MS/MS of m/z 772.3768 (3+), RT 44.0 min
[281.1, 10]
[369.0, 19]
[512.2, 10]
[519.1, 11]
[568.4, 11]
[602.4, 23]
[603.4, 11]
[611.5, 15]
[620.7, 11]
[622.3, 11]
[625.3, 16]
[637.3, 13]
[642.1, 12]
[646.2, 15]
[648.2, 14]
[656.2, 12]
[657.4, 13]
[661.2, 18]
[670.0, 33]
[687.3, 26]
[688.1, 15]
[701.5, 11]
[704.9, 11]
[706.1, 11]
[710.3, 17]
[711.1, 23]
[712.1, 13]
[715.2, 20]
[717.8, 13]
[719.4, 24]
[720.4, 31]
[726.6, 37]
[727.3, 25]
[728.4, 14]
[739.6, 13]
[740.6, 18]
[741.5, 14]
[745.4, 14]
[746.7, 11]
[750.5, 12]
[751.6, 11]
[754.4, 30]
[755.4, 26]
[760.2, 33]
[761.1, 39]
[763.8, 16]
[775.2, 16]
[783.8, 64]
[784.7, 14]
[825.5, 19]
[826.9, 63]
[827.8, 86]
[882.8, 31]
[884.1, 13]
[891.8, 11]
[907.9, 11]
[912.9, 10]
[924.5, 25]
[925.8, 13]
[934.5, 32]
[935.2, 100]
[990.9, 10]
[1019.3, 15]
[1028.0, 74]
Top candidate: FNGESQSPGESGTIVVTLNNHK
Estimated confidence: 99%
Molecular formula: C98H155N29O36
Precursor mass error: -4.5 ppm
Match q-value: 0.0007
Protein: Sentrin-specific protease 5 (SENP5, Q96HI0)
Protein positions: 170-191
Protein's organism: Homo sapiens
Observed mass: 2314.109 Da
Residues whose order the peaks leave open: F1-N2, G3-E4, S5-Q6, P8-E10, S11-I14, N19-K22
Peak labels:
y20++ 1028.0
y15++ 783.8
y16++ 826.9
y6 726.6
y18++ 934.5
y8 924.5
y7 825.5
y5 625.3
y12++ 642.1
b7 750.5
y4 512.2

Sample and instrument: The sample originates from Homo sapiens. Proteolysis: trypsin. Fragmentation: CID; instrument: LTQ Orbitrap Velos. MS2 resolution: low (0.5 m/z tolerance).